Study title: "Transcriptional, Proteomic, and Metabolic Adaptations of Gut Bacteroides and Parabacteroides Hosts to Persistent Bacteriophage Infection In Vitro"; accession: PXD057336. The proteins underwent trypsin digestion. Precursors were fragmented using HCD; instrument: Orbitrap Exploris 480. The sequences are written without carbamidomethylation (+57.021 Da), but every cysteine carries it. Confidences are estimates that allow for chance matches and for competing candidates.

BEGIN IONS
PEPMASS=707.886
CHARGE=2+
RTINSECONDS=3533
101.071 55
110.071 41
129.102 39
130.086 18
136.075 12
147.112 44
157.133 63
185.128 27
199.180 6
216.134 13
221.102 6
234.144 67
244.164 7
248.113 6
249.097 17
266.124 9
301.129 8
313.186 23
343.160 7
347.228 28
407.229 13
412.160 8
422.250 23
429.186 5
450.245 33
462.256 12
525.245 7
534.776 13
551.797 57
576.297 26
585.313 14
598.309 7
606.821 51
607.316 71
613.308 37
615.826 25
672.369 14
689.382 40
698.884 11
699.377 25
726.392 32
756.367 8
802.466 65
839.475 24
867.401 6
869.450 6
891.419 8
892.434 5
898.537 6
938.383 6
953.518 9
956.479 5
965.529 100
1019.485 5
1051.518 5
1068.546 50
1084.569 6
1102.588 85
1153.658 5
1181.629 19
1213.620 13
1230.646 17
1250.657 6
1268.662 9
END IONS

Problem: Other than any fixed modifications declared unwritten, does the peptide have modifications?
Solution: No reportable modification.

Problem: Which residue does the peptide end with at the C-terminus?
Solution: Residue: lysine (K).

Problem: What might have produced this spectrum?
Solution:
1. AIQHYLLNDLSK: 99%

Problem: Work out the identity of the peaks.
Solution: 101.071 = imm(Q), 110.071 = imm(H), 129.102 = y1-H2O+, 130.086 = y1-NH3+, 136.075 = imm(Y), 147.112 = y1+, 157.133 = a2+, 185.128 = b2+, 216.134 = y2-H2O+, 234.144 = y2+, 266.124 = internal-QH, 301.129 = internal-HY, 313.186 = b3+, 343.160 = internal-LND, 347.228 = y3+, 422.250 = a4+, 429.186 = internal-QHY, 450.245 = b4+, 462.256 = y4+, 534.776 = b9++, 551.797 = y9++, 576.297 = y5+, 585.313 = a5+, 606.821 = y10-H2O++, 607.316 = y10-NH3++, 613.308 = b5+, 615.826 = y10++, 672.369 = y11++, 689.382 = y6+, 698.884 = precursor-H2O++, 699.377 = precursor-NH3++, 726.392 = b6+, 802.466 = y7+, 839.475 = b7+, 953.518 = b8+, 965.529 = y8+, 1051.518 = b9-NH3+, 1068.546 = b9+, 1084.569 = y9-H2O+, 1102.588 = y9+, 1181.629 = b10+, 1213.620 = y10-NH3+, 1230.646 = y10+, 1250.657 = b11-H2O+, 1268.662 = b11+